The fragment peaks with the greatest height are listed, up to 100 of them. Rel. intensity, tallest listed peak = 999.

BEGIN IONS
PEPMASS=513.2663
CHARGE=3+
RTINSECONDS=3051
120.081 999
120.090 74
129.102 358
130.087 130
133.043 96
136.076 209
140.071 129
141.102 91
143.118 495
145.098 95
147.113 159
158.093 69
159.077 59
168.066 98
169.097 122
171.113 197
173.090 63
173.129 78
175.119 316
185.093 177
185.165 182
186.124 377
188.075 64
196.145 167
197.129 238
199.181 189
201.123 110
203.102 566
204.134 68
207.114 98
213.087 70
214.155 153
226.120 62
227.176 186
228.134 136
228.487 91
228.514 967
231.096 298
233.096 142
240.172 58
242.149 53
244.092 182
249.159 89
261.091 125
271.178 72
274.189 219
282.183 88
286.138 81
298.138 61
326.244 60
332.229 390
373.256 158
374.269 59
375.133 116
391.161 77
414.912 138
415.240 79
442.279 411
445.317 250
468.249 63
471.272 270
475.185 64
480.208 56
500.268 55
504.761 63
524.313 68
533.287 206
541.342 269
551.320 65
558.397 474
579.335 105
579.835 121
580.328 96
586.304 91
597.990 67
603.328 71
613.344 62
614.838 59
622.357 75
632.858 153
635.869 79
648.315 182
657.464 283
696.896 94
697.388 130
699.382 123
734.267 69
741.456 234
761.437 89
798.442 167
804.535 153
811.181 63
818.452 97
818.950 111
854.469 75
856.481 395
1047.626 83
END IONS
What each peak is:
mz,ion
147.11,y1 +K
332.23,y2 +K[+57.0215]
445.32,y3 +I
558.40,y4 +L
657.46,y5 +V
804.54,y6 +F
1047.63,y8 +NE
524.31,y8²⁺
231.10,b2 +TE
734.27,b6
129.10,y1-H2O
130.09,y1-NH3
579.84,y9-H2O²⁺
580.33,y9-NH3²⁺
213.09,b2-H2O
203.10,a2
326.24,int VLI
375.13,int MEN
391.16,int NEF
120.08,imm F
Candidates, best first:
#1 TEMENEFVLIK[+57.0215]K: 75%

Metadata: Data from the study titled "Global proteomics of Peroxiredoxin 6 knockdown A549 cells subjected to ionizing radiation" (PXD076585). The material is from Homo sapiens. The protein sample was treated with trypsin for digestion. The mass spectrometer used was Orbitrap Exploris 480, with HCD as the fragmentation method.